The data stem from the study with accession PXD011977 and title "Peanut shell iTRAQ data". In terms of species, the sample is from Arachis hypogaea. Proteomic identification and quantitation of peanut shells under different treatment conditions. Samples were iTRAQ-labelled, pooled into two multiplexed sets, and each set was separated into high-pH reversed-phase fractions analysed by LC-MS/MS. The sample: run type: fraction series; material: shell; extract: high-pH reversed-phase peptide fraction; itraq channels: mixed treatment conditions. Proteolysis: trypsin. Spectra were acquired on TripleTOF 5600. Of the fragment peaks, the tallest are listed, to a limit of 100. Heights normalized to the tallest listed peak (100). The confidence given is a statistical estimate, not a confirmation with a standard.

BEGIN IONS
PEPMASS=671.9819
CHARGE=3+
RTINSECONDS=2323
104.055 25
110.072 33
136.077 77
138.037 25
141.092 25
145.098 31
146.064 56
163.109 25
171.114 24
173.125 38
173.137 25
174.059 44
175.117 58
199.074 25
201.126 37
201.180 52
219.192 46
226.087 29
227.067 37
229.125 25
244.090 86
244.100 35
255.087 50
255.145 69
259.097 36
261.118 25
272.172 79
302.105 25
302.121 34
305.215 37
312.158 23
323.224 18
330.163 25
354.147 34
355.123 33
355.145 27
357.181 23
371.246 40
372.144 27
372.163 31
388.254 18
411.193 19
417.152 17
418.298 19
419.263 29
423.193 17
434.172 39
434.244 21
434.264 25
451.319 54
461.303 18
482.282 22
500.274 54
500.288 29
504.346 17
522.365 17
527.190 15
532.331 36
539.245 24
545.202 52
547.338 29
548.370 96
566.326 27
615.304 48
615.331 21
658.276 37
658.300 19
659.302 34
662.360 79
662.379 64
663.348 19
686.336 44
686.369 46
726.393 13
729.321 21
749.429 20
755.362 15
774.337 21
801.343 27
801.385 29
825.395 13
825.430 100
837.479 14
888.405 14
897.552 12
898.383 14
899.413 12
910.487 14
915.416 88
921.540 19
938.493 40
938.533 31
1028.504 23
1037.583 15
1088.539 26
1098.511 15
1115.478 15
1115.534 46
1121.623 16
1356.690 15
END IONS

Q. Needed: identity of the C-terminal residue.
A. Arginine, written R.

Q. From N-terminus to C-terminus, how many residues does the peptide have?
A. 18 residues.

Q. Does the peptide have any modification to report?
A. Yes: acetylation on the N-terminus.

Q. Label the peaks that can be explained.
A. 175.117 -> y1 +R, 272.172 -> y2 +P, 371.246 -> y3 +V, 500.288 -> y4 +E, 615.304 -> y5 +D, 686.336 -> y6 +A, 801.385 -> y7 +D, 915.416 -> y8 +N, 1028.504 -> y9 +L, 1115.534 -> y10 +S, 1356.690 -> y13 +AAV, 174.059 -> b1 +[+42.0106]-M, 302.121 -> b2 +Q, 417.152 -> b3 +D, 545.202 -> b4 +Q, 658.276 -> b5 +L, 729.321 -> b6 +A, 899.413 -> b8 +AV, 255.145 -> y2-NH3, 482.282 -> y4-H2O, 898.383 -> y8-NH3, 1098.511 -> y10-NH3, 726.393 -> y14-H2O(2+), 527.190 -> b4-H2O, 146.064 -> a1, 104.055 -> imm. M

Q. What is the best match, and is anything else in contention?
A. {"[+42.0106]-MQDQLAAVSLNDADEVPR": "99%"}

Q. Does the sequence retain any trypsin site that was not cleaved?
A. Zero missed sites.

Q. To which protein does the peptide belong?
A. asparagine--tRNA ligase (Ahy_B03g064722, A0A445A062), residues 1 to 18.

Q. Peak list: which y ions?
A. y1, y2, y3, y4, y5, y6, y7, y8, y9, y10 and y13.